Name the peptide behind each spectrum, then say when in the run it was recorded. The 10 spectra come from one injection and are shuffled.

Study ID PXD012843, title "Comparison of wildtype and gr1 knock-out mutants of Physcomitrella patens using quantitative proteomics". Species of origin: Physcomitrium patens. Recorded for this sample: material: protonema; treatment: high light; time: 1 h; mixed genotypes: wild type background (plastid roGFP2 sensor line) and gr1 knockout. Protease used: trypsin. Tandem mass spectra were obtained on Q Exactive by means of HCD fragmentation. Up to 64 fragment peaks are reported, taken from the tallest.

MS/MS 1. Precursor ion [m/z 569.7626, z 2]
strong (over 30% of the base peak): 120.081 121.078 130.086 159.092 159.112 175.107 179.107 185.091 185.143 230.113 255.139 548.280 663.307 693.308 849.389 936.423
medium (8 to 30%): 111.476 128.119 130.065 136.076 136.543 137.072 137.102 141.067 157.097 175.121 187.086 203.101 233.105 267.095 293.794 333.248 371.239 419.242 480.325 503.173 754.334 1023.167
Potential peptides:
  TTSWDEFPR: 0.99
Peak assignments:
120.081: imm F
159.092: imm W
175.107: a2
175.121: y1
185.091: b2-18
203.101: b2
419.242: y3
548.280: y4
663.307: y5
849.389: y6
936.423: y7
Elution time: 116.0 minutes

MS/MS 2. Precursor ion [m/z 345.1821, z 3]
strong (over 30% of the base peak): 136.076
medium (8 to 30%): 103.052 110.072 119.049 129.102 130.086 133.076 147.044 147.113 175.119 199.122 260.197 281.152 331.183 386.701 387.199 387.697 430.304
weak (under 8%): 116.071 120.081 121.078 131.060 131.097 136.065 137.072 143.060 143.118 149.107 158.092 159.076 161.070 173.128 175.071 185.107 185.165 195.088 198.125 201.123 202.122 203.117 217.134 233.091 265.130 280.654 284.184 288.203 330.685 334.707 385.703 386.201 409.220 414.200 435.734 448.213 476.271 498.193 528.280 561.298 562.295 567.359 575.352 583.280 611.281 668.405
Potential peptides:
  YDSTHGLLK: 0.99
Peak assignments:
110.072: imm H
129.102: y1-18
130.086: y1-17
136.076: imm Y
147.113: y1
260.197: y2
284.184: y5^2
334.707: y6^2
409.220: THGL internal
430.304: y4
435.734: y8^2
567.359: y5
668.405: y6
Elution time: 57.2 minutes

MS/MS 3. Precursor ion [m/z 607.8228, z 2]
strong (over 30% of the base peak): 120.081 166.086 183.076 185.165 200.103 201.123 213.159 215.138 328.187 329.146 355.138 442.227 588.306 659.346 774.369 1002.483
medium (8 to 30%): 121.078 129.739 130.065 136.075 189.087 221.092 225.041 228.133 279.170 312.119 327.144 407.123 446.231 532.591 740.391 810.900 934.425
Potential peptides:
  IVDLDAGLNER: 0.99
Peak assignments:
185.165: a2
213.159: b2
328.187: b3
588.306: y5
659.346: y6
774.369: y7
1002.483: y9
Elution time: 115.3 minutes

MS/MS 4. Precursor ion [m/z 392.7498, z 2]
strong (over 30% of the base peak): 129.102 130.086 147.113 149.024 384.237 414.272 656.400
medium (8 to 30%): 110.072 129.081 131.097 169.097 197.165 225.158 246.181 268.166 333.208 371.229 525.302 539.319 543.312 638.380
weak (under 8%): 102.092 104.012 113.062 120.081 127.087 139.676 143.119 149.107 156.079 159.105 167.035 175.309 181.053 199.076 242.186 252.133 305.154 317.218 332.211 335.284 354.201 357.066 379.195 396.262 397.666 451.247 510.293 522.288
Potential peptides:
  KLEPAVK: 0.99
Peak assignments:
129.102: y1-18
130.086: y1-17
147.113: y1
169.097: PA internal
225.158: b2-17
242.186: b2
246.181: y2
268.166: PAV internal
317.218: y3
354.201: b3-17
371.229: b3
384.237: prec-17^2
396.262: y4-18
414.272: y4
522.288: b5-17
525.302: y5-18
539.319: b5
543.312: y5
638.380: b6
656.400: y6
Elution time: 27.8 minutes

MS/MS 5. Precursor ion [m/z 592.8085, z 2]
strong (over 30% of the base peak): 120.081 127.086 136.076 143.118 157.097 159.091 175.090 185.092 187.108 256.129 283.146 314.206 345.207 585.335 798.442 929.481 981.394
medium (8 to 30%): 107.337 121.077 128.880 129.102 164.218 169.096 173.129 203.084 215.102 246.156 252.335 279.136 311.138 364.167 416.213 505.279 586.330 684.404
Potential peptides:
  SPAMNVPIEAR: 0.99
Peak assignments:
157.097: a2
185.092: b2
246.156: y2
256.129: b3
585.335: y5
684.404: y6
798.442: y7
929.481: y8
Elution time: 99.2 minutes

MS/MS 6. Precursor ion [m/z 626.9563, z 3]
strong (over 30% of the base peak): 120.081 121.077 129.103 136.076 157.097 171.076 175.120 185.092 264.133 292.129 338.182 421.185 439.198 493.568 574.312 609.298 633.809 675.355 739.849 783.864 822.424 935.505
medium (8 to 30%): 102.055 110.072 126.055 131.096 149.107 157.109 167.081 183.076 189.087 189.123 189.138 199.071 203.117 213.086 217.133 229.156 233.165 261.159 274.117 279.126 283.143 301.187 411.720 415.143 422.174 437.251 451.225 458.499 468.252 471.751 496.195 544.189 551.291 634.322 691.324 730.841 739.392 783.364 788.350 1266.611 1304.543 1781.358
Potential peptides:
  ESPSPDSDELFTHVYR: 0.99
Peak assignments:
102.055: a1
110.072: imm H
120.081: imm F
136.076: imm Y
157.109: y1-18
175.120: y1
189.087: a2
199.071: b2-18
338.182: y2
411.720: y6^2
415.143: PDSD internal
437.251: y3
468.252: y7^2
544.189: PDSDE internal
574.312: y4
633.809: y10^2
675.355: y5
691.324: y11^2
730.841: y12-18^2
739.849: y12^2
783.364: y13^2
783.864: y13^2 M+1
822.424: y6
935.505: y7
1266.611: y10
Elution time: 124.6 minutes

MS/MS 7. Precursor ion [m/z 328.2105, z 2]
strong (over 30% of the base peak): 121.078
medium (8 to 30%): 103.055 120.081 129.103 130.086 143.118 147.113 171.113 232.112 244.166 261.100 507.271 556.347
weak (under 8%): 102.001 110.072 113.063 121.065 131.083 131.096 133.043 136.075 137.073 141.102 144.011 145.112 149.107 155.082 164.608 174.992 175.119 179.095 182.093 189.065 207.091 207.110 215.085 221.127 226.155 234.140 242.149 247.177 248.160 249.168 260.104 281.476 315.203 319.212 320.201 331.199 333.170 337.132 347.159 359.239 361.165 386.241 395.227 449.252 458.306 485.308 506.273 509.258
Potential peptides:
  VAVAAPK: 0.99
Peak assignments:
129.103: y1-18
130.086: y1-17
143.118: a2
147.113: y1
171.113: b2
226.155: y2-18
242.149: AVA internal
244.166: y2
315.203: y3
386.241: y4
485.308: y5
556.347: y6
Elution time: 38.6 minutes

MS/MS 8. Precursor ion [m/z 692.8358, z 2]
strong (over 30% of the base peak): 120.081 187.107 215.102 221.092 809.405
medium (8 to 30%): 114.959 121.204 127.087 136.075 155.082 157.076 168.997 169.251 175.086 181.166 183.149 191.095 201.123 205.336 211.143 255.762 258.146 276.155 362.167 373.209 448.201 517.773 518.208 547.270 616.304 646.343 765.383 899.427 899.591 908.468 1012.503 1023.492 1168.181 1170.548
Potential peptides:
  DVFDVYVVGDEK: 0.99
Peak assignments:
120.081: imm F
136.075: imm Y
187.107: a2
215.102: b2
258.146: y2-18
276.155: y2
362.167: b3
448.201: y4
547.270: y5
646.343: y6
809.405: y7
908.468: y8
1023.492: y9
1170.548: y10
Elution time: 153.1 minutes

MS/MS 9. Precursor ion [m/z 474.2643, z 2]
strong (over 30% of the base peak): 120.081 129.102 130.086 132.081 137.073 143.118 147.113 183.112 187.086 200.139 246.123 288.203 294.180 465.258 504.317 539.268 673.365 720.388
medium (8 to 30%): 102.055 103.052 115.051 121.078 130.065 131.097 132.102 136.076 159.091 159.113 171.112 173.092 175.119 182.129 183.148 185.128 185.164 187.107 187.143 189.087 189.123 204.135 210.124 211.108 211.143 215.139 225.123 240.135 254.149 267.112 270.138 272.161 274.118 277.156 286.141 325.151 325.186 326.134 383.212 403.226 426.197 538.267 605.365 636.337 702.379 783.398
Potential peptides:
  QVDTPLFK: 0.99
Peak assignments:
120.081: imm F
129.102: y1-18
130.086: y1-17
147.113: y1
200.139: a2
210.124: b2-18
211.108: b2-17
277.156: y2-17
294.180: y2
325.151: b3-18
326.134: b3-17
426.197: b4-18
465.258: prec-18^2
504.317: y4
605.365: y5
636.337: b6-18
702.379: y6-18
720.388: y6
783.398: b7-18
Elution time: 98.0 minutes

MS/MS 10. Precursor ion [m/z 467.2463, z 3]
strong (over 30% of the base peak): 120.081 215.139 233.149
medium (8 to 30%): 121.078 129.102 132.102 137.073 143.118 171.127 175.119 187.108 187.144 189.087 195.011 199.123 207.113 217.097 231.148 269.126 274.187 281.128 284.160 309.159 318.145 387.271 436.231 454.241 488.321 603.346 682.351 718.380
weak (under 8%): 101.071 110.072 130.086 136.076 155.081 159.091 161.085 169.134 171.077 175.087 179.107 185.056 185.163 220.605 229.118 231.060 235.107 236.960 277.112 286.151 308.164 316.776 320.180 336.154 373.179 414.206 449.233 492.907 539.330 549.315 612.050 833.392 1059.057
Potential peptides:
  ERPALDDDTLVR: 0.99
Peak assignments:
175.119: y1
269.126: b2-17
274.187: y2
286.151: b2
387.271: y3
436.231: b4-18
454.241: b4
488.321: y4
549.315: b5-18
603.346: y5
682.351: b6
718.380: y6
833.392: y7
Elution time: 85.9 minutes